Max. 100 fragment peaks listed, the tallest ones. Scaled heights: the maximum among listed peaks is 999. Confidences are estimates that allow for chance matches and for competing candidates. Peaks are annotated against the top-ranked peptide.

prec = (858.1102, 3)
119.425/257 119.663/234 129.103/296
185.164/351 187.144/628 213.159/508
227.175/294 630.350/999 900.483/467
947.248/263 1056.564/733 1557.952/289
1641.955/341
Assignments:
mz,ion
630.35,y6
900.48,y9
1056.56,y11
213.16,b2
129.10,y1-H2O
185.16,a2
227.18,internal-II
Potential peptides:
* VIVGEM(+15.99)TDDSLNIIGVGNVPSEGLK - 60%
* other - 40%
Precursor neutral mass: 2571.309 Da

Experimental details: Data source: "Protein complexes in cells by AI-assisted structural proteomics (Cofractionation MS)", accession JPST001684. The material is from Bacillus subtilis subsp. subtilis str. 168. Conditions of this sample: strain: 168. Enzyme used for proteolysis: trypsin. Spectra from Q Exactive.